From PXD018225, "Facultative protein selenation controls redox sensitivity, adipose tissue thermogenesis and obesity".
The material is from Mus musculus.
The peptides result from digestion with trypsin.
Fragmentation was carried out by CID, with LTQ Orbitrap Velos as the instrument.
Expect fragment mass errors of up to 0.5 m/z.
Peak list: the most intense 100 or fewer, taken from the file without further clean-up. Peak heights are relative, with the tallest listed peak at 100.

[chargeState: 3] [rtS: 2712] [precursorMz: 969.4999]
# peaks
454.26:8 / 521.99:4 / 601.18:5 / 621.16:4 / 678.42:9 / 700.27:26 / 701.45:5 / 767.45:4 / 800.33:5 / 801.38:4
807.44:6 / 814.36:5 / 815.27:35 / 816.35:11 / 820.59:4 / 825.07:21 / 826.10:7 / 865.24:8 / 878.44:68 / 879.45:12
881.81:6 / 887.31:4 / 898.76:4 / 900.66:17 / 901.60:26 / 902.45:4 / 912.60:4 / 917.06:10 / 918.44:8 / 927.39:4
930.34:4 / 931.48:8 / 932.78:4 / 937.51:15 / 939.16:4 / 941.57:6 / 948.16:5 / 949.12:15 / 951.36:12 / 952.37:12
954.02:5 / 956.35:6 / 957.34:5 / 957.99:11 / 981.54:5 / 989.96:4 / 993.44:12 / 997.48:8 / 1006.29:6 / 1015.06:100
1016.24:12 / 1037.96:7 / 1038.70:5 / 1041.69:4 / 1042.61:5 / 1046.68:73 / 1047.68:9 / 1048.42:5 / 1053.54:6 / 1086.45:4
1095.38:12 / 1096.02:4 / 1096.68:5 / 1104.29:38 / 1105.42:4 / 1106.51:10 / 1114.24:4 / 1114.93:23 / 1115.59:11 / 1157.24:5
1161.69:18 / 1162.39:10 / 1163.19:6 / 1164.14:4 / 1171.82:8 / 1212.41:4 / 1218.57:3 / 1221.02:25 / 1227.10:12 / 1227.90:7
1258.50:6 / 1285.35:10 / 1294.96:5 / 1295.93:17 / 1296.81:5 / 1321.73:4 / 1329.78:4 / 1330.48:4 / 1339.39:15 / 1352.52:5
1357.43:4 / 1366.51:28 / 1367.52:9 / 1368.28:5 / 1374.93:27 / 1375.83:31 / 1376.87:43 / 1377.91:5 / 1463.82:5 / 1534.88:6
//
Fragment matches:
678.42: y5
807.44: y6
878.44: y7
993.44: y8
1106.51: y9
1463.82: y10
1534.88: y11
825.07: y12^2+
989.96: y15^2+
1046.68: y16^2+
1104.29: y17^2+
1161.69: y18^2+
1227.10: y19^2+
1295.93: y20^2+
454.26: b2
700.27: b4
815.27: b5
1258.50: b9
957.99: b13^2+
1015.06: b14^2+
1114.93: b16^2+
1171.82: b17^2+
1221.02: b18^2+
1285.35: b19^2+
1366.51: b20^2+
701.45: b4 iso1
816.35: b5 iso1
879.45: y7 iso1
Peptide call: [TMT6plex]-SHMDDLNSENAK[TMT6plex]LDAELVQYR
Reliability: secure, 99%
Monoisotopic mass: 2905.4646 Da
Precursor mass error: +4.6 ppm
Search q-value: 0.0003
Source protein: Golgb1 protein (Golgb1, B2RWW2)
Protein's organism: Mus musculus
Observed mass: 2905.478 Da
Stretches of unproven order: N7-E9